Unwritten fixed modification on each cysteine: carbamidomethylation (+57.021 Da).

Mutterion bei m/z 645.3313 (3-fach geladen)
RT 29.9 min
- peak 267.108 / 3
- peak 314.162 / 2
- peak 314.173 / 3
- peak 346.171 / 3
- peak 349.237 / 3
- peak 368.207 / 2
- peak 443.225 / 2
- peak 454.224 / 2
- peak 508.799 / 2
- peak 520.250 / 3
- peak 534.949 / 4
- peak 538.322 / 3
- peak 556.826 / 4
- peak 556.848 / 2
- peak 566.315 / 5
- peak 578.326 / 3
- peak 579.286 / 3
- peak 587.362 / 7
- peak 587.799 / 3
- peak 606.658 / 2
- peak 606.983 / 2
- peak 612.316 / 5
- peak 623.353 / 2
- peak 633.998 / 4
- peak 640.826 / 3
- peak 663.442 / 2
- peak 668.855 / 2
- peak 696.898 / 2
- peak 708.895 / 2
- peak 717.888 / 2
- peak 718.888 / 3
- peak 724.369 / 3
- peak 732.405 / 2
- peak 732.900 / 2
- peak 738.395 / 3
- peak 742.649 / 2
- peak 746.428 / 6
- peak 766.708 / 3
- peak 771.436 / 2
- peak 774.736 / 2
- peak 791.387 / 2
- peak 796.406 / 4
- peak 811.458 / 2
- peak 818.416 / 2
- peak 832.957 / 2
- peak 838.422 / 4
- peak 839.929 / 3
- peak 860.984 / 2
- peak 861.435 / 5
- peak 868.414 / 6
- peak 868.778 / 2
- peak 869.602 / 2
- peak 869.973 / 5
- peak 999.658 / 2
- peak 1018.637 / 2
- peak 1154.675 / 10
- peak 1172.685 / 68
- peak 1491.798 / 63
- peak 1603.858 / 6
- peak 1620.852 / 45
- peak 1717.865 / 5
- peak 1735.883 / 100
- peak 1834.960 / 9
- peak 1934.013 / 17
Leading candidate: VVDEGFDPSYGARPLRR - highly likely
Modifications: none
Monoisotopic mass: 1932.9806 Da
Intensity explained: 72%
Backbone bonds with an ion: 8 of 16
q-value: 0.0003
Neutral mass: 1932.972 Da
Residues the ladder does not order: F6-D7, S9-A12, R13-R17
Marked peaks:
314.173,b3
349.237,y5 2+
443.225,b4
538.322,y9 2+
578.326,y10-NH3 2+
612.316,y16 3+
708.895,y12-H2O 2+
717.888,y12 2+
868.414,y15 2+
1154.675,y10-H2O
1172.685,y10
1491.798,y13
1620.852,y14
1717.865,y15-H2O
1735.883,y15
1834.960,y16
1934.013,precursor

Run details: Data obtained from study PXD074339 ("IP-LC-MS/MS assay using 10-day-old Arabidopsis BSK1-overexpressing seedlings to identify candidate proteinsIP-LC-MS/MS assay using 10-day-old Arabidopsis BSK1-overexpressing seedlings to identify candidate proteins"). Source species: Arabidopsis thaliana. Seedling proteins extracted in sucrose/Tris buffer, anti-GFP magnetic bead immunoprecipitation, DTT reduction, iodoacetamide alkylation, trypsin digestion; Easy-nLC 1200 coupled to timsTOF Pro LC-MS/MS. Conditions of this sample: material: seedlings; time: 10 days; extract: anti-GFP immunoprecipitation. The enzyme used for digestion was trypsin. Instrument: timsTOF Pro; fragmentation: CID.